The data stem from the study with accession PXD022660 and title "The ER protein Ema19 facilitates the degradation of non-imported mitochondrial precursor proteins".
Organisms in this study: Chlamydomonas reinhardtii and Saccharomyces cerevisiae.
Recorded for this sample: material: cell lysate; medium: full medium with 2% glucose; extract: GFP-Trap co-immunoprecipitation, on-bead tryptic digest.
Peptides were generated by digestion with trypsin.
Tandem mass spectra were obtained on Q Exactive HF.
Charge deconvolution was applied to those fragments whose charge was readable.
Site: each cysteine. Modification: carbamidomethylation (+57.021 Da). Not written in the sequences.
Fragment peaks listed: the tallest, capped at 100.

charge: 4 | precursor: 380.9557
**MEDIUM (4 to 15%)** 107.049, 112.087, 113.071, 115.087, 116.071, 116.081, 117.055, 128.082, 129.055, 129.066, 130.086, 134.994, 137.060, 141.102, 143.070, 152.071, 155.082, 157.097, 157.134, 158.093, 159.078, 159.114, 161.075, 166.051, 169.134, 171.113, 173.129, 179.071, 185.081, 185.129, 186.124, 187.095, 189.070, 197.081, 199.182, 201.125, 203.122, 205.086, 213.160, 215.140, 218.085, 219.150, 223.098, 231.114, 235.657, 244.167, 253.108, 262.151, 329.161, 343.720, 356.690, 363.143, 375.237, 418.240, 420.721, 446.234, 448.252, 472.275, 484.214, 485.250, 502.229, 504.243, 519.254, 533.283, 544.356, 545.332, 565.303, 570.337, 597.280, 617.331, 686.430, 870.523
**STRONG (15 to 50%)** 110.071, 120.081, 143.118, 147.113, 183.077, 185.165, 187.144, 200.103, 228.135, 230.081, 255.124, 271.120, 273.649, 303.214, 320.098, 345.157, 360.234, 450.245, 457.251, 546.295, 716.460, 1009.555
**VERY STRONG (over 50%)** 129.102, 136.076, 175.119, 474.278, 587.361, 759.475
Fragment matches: y1 +R 175.119, y2 +K 303.214, y3 +G 360.234, y4 +N 474.278, y5 +I 587.361, y6 +V 686.430, y6 2+ 343.720, b4 519.254, y1-NH3 158.093, y4-NH3 457.251, y5-NH3 570.337, b4-NH3 502.229, immonium R-NH3 112.087, immonium F 120.081
Sequence: QFKDQGMVINGKR 99%
PTMs: none
Formula: C65H109N21O19S
Bond coverage: 7 of 12
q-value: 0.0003
Protein: Protein transport protein SEC61 (SEC61, P32915)
Residues: 394-406
Species: Saccharomyces cerevisiae
Precursor neutral mass: 1519.794 Da